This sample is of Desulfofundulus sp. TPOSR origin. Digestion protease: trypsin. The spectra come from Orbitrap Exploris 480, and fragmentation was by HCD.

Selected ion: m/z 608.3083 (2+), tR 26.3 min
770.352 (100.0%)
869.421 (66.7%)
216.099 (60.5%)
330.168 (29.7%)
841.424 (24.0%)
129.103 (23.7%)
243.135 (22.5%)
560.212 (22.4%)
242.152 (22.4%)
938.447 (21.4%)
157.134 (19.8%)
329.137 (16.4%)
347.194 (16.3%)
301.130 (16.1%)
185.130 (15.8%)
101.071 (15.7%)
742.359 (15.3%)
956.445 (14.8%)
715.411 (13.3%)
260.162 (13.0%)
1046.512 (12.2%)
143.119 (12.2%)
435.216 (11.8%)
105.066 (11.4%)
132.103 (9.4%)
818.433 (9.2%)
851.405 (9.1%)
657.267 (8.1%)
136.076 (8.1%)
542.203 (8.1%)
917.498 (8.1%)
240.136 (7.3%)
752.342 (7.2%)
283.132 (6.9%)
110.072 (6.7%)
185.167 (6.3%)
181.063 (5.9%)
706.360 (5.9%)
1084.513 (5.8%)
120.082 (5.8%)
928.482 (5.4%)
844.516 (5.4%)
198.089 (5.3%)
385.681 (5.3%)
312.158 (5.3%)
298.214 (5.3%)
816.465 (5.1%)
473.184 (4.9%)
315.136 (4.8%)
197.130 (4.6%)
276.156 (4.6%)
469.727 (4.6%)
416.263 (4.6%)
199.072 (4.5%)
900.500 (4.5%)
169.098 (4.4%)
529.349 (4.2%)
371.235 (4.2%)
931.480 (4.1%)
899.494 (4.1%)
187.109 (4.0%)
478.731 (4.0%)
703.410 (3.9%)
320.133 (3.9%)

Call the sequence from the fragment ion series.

The precursor ion (m/z 608.3083, charge 2+) has a neutral mass of 1214.602 Da.

The y series is read from the C-terminus and starts from water plus a proton (19.018):
y1 132.103: +113.085 = L/I
y2 260.162: +128.059 = Q
y3 347.194: +87.032 = S
Subtract the last y ion from the whole peptide (MH+): 868.42 = a gap, not read here

The b series is read from the N-terminus and starts from a proton (1.007):
b2 301.130: +300.123 = maybe H + Y, or N + W; order not shown
b4 473.184: +172.054 = maybe D + G; order not shown
b5 560.212: +87.028 = S
b6 657.267: +97.055 = P
b7 770.352: +113.085 = L/I
b8 869.421: +99.069 = V
b9 956.445: +87.024 = S
b10 1084.513: +128.068 = Q
Last b ion to MH+ minus water: 113.09 = L/I

From these steps alone: (300.123 Da)(172.054 Da)SPLVSQL. Leu and Ile weigh the same, so both are written L.

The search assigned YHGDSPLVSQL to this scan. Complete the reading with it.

Gap 300.123 -> YH (300.122)
Gap 172.054 -> GD (172.048)
The whole peptide comes to 1214.593 Da, against 1214.602 measured.

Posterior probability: 0.99
Annotation: {"101.071": "immonium Q", "110.072": "immonium H", "132.103": "y1+", "136.076": "immonium Y", "169.098": "int(VS-H2O)", "187.109": "int(VS)", "198.089": "int(SQ-H2O)", "216.099": "int(SQ)", "242.152": "y2-H2O+", "243.135": "y2-NH3+", "260.162": "y2+", "301.130": "b2+", "320.133": "b6-H2O++", "329.137": "b6++", "330.168": "y3-NH3+", "347.194": "y3+", "385.681": "b7++", "435.216": "b8++", "469.727": "b9-H2O++", "473.184": "b4+", "478.731": "b9++", "542.203": "b5-H2O+", "560.212": "b5+", "657.267": "b6+", "742.359": "a7+", "752.342": "b7-H2O+", "770.352": "b7+", "841.424": "a8+", "851.405": "b8-H2O+", "869.421": "b8+", "938.447": "b9-H2O+", "956.445": "b9+", "1084.513": "b10+"}